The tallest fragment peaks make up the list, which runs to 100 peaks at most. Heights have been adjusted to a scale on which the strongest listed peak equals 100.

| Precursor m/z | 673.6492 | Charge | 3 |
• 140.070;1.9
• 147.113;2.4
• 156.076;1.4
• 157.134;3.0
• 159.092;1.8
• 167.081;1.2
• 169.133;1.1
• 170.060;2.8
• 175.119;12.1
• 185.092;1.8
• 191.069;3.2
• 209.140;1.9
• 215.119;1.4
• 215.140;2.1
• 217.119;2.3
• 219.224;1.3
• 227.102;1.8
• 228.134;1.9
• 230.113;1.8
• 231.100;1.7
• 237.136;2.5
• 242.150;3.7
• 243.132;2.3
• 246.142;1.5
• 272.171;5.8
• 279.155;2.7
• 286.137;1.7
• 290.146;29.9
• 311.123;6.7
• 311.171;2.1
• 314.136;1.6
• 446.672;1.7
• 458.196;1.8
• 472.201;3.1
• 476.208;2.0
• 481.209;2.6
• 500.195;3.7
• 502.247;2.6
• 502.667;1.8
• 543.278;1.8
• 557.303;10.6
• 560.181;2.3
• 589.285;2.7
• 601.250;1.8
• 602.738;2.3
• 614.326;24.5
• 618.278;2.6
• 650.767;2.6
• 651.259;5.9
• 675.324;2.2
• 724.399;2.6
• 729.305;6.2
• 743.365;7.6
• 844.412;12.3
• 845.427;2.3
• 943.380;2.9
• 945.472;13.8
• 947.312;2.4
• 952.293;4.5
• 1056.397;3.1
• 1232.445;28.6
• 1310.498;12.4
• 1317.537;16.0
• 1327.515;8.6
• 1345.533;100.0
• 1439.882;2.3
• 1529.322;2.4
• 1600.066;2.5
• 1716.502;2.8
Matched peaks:
y_1 175.119
b_2 227.102
y_2 272.171
y_5 2+ 279.155
a_3 286.137
b_3 314.136
a_5 472.201
b_5 500.195
y_5 557.303
b_6 601.250
y_6 614.326
b_7 729.305
y_7 743.365
y_8 844.412
b_9-H2O 943.380
y_9 945.472
Candidates:
1. PESGETQMTLTTEGPSTPR: 99%
Elemental formula: C82H135N23O34S | Precursor neutral mass: 2017.926 Da | Residues whose order the peaks leave open: P1-E2, G4-E5, M8-L10, P15-T17

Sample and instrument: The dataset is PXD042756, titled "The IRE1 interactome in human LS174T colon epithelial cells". The sample material stems from Homo sapiens. Conditions of this sample: strain: LS174T; material: colon epithelial cell line. The proteins were cleaved with trypsin. Spectra were acquired on Q Exactive. These are deconvoluted peaks, so an ion of higher charge, the precursor included, can appear at its 1+ m/z.